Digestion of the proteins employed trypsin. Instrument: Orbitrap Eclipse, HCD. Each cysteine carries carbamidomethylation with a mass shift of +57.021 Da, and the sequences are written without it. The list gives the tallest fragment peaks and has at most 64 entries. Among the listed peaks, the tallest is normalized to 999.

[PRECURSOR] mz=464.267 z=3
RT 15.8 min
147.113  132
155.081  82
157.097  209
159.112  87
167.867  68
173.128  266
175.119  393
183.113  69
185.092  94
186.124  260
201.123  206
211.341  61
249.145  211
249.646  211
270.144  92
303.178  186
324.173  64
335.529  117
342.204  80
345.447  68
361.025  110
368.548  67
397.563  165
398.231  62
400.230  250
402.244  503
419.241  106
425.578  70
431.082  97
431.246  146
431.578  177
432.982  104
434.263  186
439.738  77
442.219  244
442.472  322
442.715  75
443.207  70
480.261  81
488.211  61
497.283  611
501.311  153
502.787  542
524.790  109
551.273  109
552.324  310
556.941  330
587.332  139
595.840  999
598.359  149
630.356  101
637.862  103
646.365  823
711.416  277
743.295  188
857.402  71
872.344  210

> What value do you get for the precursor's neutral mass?
Neutral mass: 1389.779 Da; formula: (m/z − 1.00728) × 3.

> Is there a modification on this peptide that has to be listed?
The answer is no.

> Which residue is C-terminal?
Arginine, i.e. R.

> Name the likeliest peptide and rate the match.
VTSVHRPPAATVR
Est. probability: 0.99

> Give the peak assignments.
173.128 -> a2, 175.119 -> y1, 183.113 -> b2-18, 201.123 -> b2, 270.144 -> b3-18, 397.563 -> y11^3, 431.246 -> y12^3, 431.578 -> y12^3+i, 434.263 -> y8^2, 502.787 -> y9^2, 552.324 -> y10^2, 587.332 -> y11-17^2, 595.840 -> y11^2, 646.365 -> y12^2, 711.416 -> y7